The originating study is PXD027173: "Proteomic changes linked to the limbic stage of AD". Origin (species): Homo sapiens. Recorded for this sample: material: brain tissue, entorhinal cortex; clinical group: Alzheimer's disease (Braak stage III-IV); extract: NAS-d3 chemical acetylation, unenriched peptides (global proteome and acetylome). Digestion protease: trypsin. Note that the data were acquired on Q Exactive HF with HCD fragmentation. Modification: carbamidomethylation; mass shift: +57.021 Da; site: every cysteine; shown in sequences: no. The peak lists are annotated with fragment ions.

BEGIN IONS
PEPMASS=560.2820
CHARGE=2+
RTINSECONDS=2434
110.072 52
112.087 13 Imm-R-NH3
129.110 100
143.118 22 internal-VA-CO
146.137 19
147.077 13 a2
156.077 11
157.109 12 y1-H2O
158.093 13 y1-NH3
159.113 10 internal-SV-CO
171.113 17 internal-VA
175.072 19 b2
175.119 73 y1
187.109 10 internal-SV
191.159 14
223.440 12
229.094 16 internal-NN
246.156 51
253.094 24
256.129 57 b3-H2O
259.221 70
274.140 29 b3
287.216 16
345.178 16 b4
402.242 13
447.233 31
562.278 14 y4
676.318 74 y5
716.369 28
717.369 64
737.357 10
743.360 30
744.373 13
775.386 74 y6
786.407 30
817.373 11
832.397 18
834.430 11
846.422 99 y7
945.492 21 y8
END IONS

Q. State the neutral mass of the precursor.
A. From (m/z − 1.00728) × 2 we get 1118.549 Da.

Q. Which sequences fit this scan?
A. SSVAVNNCIR
Estimated confidence: 99%
Could also be: none

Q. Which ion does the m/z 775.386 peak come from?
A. m/z 775.386 is due to y6, that is, the last 6 residues (VNNCIR), charge 1+.

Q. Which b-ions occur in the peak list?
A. b2, b3 and b4.

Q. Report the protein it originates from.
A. Amyloid beta precursor protein binding family B member 1 (APBB1, O00213), residues 390 to 399 (other genes whose proteins hold it: 1).